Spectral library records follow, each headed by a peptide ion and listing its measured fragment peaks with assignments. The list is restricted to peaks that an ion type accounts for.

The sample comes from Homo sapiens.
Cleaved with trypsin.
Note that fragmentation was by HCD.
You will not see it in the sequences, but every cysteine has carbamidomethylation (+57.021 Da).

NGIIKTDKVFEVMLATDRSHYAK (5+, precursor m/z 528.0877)
<peaks>
- 120.082=31.35 immonium F
- 129.103=47.83 y1-H2O
- 130.087=13.18 y1-NH3
- 136.077=28.10 immonium Y
- 144.078=7.71 a2
- 147.114=18.36 y1
- 172.073=26.95 b2
- 200.141=6.07 y2-H2O
- 201.125=5.26 y2-NH3
- 218.152=24.94 y2
- 219.152=7.57 y2 isotope
- 242.188=6.58 int IK
- 249.125=8.58 int FE-CO
- 257.162=6.37 a3
- 268.130=5.97 b3-NH3
- 277.120=18.77 int FE
- 285.158=44.07 b3
- 345.179=5.48 int KTD
- 376.190=8.05 int VFE
- 381.214=25.22 y3
- 398.240=5.46 b4
- 438.720=5.73 y7++
- 489.247=37.06 y8++
- 515.758=9.81 y9-H2O++
- 516.260=10.00 y9-H2O++ isotope
- 524.766=100.00 y9++
- 572.299=8.43 y10-H2O++
- 581.308=95.02 y10++
- 646.828=42.58 y11++
- 672.886=8.51 b12++
- 696.363=14.73 y12++
- 704.363=5.26 y18+++
- 742.412=5.19 b7
- 760.883=6.09 y13++
- 834.413=7.74 y14++
- 834.917=9.54 y14++ isotope
- 977.491=6.41 y8
- 1048.525=9.36 y9
</peaks>
Conf.: high

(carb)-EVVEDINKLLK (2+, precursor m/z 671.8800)
<peaks>
- 101.108=3.09 immonium K
- 102.056=13.87 immonium E
- 129.103=37.67 y1-H2O
- 130.087=14.27 y1-NH3
- 145.061=24.07 a1
- 147.113=17.99 y1
- 171.149=6.22 int VV-CO
- 173.056=100.00 b1
- 199.143=3.80 int VV
- 201.123=16.05 int VE-CO
- 229.119=16.55 int VE
- 243.146=3.17 int NK
- 260.197=5.82 y2
- 272.124=49.51 b2
- 344.144=3.99 int VED
- 371.193=12.66 b3
- 469.314=3.53 int INKL
- 536.326=5.40 y9++
- 615.413=6.14 y5
- 843.527=11.76 y7
- 972.564=19.37 y8
- 1071.629=13.59 y9
</peaks>
Conf.: high

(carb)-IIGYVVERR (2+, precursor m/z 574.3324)
<peaks>
- 129.102=100.00 a1
- 136.076=26.69 immonium Y
- 157.097=41.68 b1
- 175.119=66.42 y1
- 270.181=23.67 b2
- 313.210=7.29 y2-H2O
- 314.194=5.91 y2-NH3
- 320.160=5.45 int GYV
- 327.202=42.22 b3
- 329.704=6.72 y5++
- 331.220=27.85 y2
- 334.177=6.57 int IGY
- 411.234=9.33 y6++
- 439.745=22.00 y7++
- 443.236=6.41 y3-NH3
- 460.261=8.38 y3
- 490.267=13.32 b4
- 496.286=32.78 y8++
- 542.303=20.55 y4-NH3
- 559.331=12.98 y4
- 565.327=4.37 prec-H2O++
- 565.819=32.47 prec-NH3++
- 589.339=4.40 b5
- 641.370=17.20 y5-NH3
- 658.399=12.52 y5
- 804.433=11.70 y6-NH3
- 821.460=9.08 y6
- 861.457=74.78 y7-NH3
- 878.483=41.50 y7
- 973.550=5.63 b8
- 974.541=32.85 y8-NH3
- 991.560=24.47 y8
</peaks>
Conf.: high